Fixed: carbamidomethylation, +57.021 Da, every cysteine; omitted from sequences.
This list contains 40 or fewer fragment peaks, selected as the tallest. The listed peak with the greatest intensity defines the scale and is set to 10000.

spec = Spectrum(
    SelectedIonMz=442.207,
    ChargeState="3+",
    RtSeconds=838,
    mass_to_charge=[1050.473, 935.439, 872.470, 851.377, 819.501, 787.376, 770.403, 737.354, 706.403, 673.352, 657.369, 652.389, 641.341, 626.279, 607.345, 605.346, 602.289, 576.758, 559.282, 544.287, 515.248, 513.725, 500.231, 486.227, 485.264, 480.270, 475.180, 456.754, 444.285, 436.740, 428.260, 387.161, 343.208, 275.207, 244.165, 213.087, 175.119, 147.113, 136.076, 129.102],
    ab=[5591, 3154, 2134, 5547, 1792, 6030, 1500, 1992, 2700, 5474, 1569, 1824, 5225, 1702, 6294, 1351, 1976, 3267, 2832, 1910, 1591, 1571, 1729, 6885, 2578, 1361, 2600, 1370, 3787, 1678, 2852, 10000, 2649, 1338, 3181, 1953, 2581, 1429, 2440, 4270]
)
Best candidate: IPDFDAEM[Oxidation]DKK [high, 90%]
Mods: oxidation on M8 | Elemental formula: C57H89N13O21S | Cleavages seen: 4 of 10 | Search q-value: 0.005 | Protein: ACT domain-containing protein (PPAR00522_LOCUS12570, A0A7S0V0Y4) | Residues: 822-832
Peak labels: 1050.473 -> y9-CH4SO; 673.352 -> y6-CH4SO; 129.102 -> y1-H2O; 737.354 -> y6; 500.231 -> y8^2+; 147.113 -> y1; 275.207 -> y2

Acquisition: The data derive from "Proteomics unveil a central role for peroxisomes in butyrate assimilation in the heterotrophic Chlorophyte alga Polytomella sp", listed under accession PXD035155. Sampled organism(s): Polytomella sp. SAG 198.80. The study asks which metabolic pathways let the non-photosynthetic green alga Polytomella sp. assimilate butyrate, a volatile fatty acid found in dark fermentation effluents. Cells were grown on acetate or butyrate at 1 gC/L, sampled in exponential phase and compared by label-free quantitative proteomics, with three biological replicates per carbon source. Sample conditions: strain: SAG 198.80; material: cells; medium: HAP medium with acetate (1 gC/L); time: exponential growth phase. Enzyme used for proteolysis: trypsin. Spectra from Q Exactive HF.